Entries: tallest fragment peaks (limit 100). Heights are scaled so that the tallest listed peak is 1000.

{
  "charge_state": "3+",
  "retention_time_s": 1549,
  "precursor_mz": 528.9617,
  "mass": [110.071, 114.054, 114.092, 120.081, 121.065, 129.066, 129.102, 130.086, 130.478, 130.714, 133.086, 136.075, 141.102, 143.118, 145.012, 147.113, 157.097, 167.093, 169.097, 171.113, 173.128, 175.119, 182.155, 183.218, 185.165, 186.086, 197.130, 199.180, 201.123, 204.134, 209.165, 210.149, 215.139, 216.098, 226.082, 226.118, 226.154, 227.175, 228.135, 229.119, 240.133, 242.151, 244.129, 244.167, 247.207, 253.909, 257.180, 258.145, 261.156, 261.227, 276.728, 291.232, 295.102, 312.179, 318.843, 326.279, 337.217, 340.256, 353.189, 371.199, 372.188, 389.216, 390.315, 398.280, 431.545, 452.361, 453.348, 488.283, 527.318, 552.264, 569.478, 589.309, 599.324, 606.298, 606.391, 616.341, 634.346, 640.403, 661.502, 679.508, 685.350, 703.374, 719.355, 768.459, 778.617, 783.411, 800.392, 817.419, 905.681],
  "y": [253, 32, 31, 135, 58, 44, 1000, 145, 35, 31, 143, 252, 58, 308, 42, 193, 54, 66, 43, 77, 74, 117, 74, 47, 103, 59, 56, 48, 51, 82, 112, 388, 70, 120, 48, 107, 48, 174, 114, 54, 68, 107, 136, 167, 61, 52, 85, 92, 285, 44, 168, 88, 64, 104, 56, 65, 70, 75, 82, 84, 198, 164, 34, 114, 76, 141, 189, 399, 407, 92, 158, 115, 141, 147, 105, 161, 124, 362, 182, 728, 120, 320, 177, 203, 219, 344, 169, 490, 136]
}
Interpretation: GLKVELQNSQVQNK, confident, 99%
Mods: none
Formula: C67H117N21O23
Calculated mass: 1583.8631 Da
Precursor mass error: +0.1 ppm
Share of listed intensity explained: 40%
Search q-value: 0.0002
Species: Candida albicans
Precursor neutral mass: 1583.863 Da
Order taken from the database: G1-L2, K3-V4
Fragment annotation:
129.10  y1-H2O
130.09  y1-NH3
141.10  b3-H2O++
143.12  a2
147.11  y1
171.11  b2
244.13  y2-NH3
261.16  y2
372.19  y3-NH3
389.22  y3
398.28  b4
488.28  y4
527.32  b5
616.34  y5
640.40  b6
703.37  y6
768.46  b7
800.39  y7-NH3
817.42  y7

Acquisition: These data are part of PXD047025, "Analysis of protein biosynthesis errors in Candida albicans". The sample analysed here came from Candida albicans. The study develops mass spectrometry and bioinformatics pipelines to detect low-level amino acid misincorporation across the Candida albicans proteome. It compares a wild-type strain with an engineered strain that misincorporates leucine at high levels at CUG codons. Each lysate was split into 8 gel fractions, and the fractions were reinjected using exclusion lists. Sample conditions: strain: T0; genotype: wild type; material: cells; medium: YPD; time: exponential phase (OD 1.0-1.5). Enzymatic digestion was performed using trypsin. Instrument for these spectra: Q Exactive.